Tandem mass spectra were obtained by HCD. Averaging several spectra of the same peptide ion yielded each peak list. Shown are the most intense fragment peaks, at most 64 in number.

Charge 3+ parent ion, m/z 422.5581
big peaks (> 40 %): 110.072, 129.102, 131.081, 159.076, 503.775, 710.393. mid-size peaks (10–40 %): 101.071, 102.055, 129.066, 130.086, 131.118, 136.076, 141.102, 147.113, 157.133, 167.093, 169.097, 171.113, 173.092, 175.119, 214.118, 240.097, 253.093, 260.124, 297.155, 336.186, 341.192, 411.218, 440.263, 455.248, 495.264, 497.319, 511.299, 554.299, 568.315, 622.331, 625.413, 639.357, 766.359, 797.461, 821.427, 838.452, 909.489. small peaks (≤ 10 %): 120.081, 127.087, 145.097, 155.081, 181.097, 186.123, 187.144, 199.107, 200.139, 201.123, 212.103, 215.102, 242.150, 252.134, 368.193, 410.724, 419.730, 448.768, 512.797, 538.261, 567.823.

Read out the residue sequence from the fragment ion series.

The precursor ion at m/z 422.5581 carries charge 3+, so its neutral mass is 1264.652 Da.

Here is the y series, read from the C-terminus and starting from water plus a proton (19.018):
y1 147.113: +128.095 = K
y 341.192: +194.079 = possibly G + H (order not shown)
y 440.263: +99.071 = V
y 511.299: +71.036 = A
y 639.357: +128.058 = Q
y 710.393: +71.036 = A
y 838.452: +128.059 = Q
y 909.489: +71.037 = A
The gap from the last y ion to the whole peptide (MH+) is 356.17, which corresponds to residues not identified by this step

b series, read from the N-terminus, beginning at a proton (1.007):
b2 159.076: +158.069 = possibly A + S, or G + T (order not shown)
b3 260.124: +101.048 = T

b 260.124 plus y 909.489 differs from the neutral mass plus two protons by 97.05 = P

That gives <gap 158.069>TPAQAQAV<gap 194.079>K; these steps do not settle the rest.

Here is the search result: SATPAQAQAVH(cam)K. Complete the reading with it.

- SA: calculated 158.069, observed 158.069
- H(cam): calculated 194.080, observed 194.079
Whole peptide: calculated 1264.652 Da, measured 1264.652.

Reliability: near certain
Fragment matches: 101.071 imm(Q); 110.072 imm(H); 129.102 y1-H2O; 130.086 y1-NH3; 131.081 a2; 141.102 internal-PA-CO; 145.097 internal-AT-CO; 147.113 y1; 155.081 internal-AT-H2O; 159.076 b2; 169.097 internal-PA; 171.113 internal-AV; 173.092 internal-AT; 181.097 internal-TP-H2O; 199.107 internal-TP; 260.124 b3; 297.155 internal-PAQ; 336.186 y9+++; 341.192 y2; 368.193 internal-PAQA; 411.218 y7-NH3++; 419.730 y7++; 440.263 y3; 455.248 y8++; 495.264 y9-NH3++; 503.775 y9++; 511.299 y4; 538.261 b6-H2O; 554.299 y10++; 622.331 y5-NH3; 639.357 y5; 710.393 y6; 821.427 y7-NH3; 838.452 y7; 909.489 y8